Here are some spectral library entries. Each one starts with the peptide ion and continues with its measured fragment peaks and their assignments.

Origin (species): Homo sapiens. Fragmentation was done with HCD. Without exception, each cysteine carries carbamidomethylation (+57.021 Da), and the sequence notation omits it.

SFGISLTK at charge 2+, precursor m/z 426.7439
<peaks>
mz:120.081 int:17 = imm. F
mz:129.102 int:3 = y(1)-H2O
mz:130.086 int:2 = y(1)-NH3
mz:143.118 int:2 = int. GI-CO
mz:144.080 int:3
mz:145.032 int:1
mz:147.112 int:3 = y(1)
mz:162.091 int:8
mz:171.112 int:2 = int. GI
mz:173.128 int:1 = int. IS-CO
mz:201.123 int:2 = int. IS
mz:205.097 int:1 = int. FG
mz:207.112 int:100 = a(2)
mz:230.149 int:3 = y(2)-H2O
mz:235.107 int:9 = b(2)
mz:240.134 int:4 = int. GIS-H2O
mz:248.160 int:12 = y(2)
mz:258.144 int:6 = int. GIS
mz:274.117 int:1 = b(3)-H2O
mz:292.128 int:5 = b(3)
mz:302.171 int:2 = int. SLT
mz:325.222 int:1
mz:341.182 int:2
mz:343.233 int:2 = y(3)-H2O
mz:353.217 int:3
mz:359.193 int:2
mz:361.244 int:4 = y(3)
mz:371.227 int:1 = int. GISL
mz:383.229 int:2 = y(7)++
mz:430.263 int:2 = y(4)-H2O
mz:444.278 int:2
mz:448.275 int:14 = y(4)
mz:454.265 int:2
mz:472.276 int:3
mz:561.360 int:5 = y(5)
mz:600.369 int:3 = y(6)-H2O
mz:618.380 int:76 = y(6)
mz:765.445 int:3 = y(7)
</peaks>
Confidence in the match: 0.99

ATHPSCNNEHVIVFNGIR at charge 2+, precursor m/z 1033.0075
<peaks>
mz:110.071 int:93 = imm. H
mz:119.081 int:9
mz:120.081 int:15 = imm. F
mz:129.102 int:22
mz:130.050 int:14
mz:130.065 int:13
mz:132.080 int:11
mz:136.076 int:24
mz:138.054 int:18
mz:138.066 int:11
mz:159.091 int:45
mz:175.119 int:21 = y(1)
mz:186.076 int:10
mz:187.107 int:22
mz:204.086 int:15
mz:235.119 int:17 = int. HP
mz:248.114 int:19
mz:266.124 int:25
mz:274.091 int:10
mz:274.129 int:23
mz:292.139 int:27 = b(3)-H2O
mz:310.150 int:59 = b(3)
mz:606.336 int:29 = y(5)
mz:705.405 int:27 = y(6)
mz:776.336 int:13
mz:784.843 int:24
mz:818.483 int:36 = y(7)
mz:829.906 int:11 = y(14)++
mz:869.919 int:19 = y(15)-NH3++
mz:878.433 int:100 = y(15)++
mz:917.554 int:12 = y(8)
mz:937.956 int:18 = y(16)-H2O++
mz:938.471 int:21
mz:946.959 int:20 = y(16)++
mz:1024.016 int:13
mz:1024.497 int:29 = precursor-NH3++
mz:1054.611 int:16 = y(9)
mz:1658.800 int:9 = y(14)
mz:1659.818 int:10
mz:1755.862 int:62 = y(15)
</peaks>
Confidence in the match: 0.99